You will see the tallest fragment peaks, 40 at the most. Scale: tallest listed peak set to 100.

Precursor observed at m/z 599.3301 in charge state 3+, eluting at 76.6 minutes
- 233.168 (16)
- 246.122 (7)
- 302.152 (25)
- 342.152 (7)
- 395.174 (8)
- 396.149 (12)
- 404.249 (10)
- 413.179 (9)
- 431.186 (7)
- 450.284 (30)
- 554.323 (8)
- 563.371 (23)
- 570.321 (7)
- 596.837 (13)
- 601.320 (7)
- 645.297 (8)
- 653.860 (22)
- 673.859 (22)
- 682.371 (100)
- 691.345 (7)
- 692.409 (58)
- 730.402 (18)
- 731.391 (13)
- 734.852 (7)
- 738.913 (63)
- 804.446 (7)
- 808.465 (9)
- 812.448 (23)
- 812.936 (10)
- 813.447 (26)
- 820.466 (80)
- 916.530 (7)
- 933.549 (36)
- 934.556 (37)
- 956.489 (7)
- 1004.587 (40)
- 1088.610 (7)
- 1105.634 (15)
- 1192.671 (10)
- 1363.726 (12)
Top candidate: ATFIGNSTAIQELFKR
Conf.: 99%
Mods: none; Calculated monoisotopic mass: 1794.9628 Da; Mass error: +3.1 ppm; Share of listed intensity explained: 78%; Bonds covered: 12 of 15; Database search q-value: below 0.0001; Precursor neutral mass: 1794.968 Da; Peptide ends: one end was not made by the enzyme; Order not fixed by the main ion series: A1-T2, F14-R16
Assignments:
- 233.168 (16) ?
- 246.122 (7) ?
- 302.152 (25) b3-18
- 342.152 (7) ?
- 395.174 (8) ?
- 396.149 (12) ?
- 404.249 (10) ?
- 413.179 (9) ?
- 431.186 (7) ?
- 450.284 (30) y3
- 554.323 (8) ?
- 563.371 (23) y4
- 570.321 (7) ?
- 596.837 (13) y10^2
- 601.320 (7) ?
- 645.297 (8) ?
- 653.860 (22) y11^2
- 673.859 (22) y12-17^2
- 682.371 (100) y12^2
- 691.345 (7) b7
- 692.409 (58) y5
- 730.402 (18) y13-17^2
- 731.391 (13) ?
- 734.852 (7) ?
- 738.913 (63) y13^2
- 804.446 (7) ?
- 808.465 (9) ?
- 812.448 (23) y14^2
- 812.936 (10) ?
- 813.447 (26) ?
- 820.466 (80) y6
- 916.530 (7) y7-17
- 933.549 (36) y7
- 934.556 (37) y7+i
- 956.489 (7) ?
- 1004.587 (40) y8
- 1088.610 (7) y9-17
- 1105.634 (15) y9
- 1192.671 (10) y10
- 1363.726 (12) y12

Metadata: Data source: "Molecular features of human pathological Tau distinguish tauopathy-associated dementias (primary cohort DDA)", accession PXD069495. Organism(s): Homo sapiens. Sample details: material: cerebral cortex; clinical group: Alzheimer disease; extract: sarkosyl-insoluble fraction. Proteolysis was carried out with trypsin. Acquisition instrument: timsTOF Pro.